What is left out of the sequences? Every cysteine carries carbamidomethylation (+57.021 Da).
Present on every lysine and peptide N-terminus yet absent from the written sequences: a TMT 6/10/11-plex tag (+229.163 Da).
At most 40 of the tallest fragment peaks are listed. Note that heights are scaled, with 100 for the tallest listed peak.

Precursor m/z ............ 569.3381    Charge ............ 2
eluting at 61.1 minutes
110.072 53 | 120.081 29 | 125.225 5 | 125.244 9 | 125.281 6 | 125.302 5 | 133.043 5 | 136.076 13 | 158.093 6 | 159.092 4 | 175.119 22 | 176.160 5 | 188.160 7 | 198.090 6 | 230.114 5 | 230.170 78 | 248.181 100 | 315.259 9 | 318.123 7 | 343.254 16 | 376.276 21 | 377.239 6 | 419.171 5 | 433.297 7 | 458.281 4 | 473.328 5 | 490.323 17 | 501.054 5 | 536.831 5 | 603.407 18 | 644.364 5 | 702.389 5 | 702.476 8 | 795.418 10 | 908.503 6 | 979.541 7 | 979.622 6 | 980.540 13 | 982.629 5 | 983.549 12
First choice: LFIVTCR
Conf.: 99%
Elemental formula: C49[13C]4H89N12[15N]O12S; Calculated monoisotopic mass: 1136.6579 Da; Mass error: +3.3 ppm; Cleavages seen: 5 of 6; From protein: RRM domain-containing protein (rbm45, A0A8C4YZY0); Species: Gadus morhua
Annotation:
ion	m/z
tag ion	230.17
imm. F	120.08
y1	175.12
b3	603.41
b2	490.32
b1	343.25
y6	795.42
a1	315.26
b4	702.48
y2-NH3	318.12
y1-NH3	158.09
y3-NH3	419.17
imm. C(cam)	133.04

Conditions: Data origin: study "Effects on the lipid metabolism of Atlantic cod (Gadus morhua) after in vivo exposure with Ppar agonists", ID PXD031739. The analysed material came from Gadus morhua. The proteins had been digested by trypsin. Mass spectrometer Q Exactive, fragmentation HCD.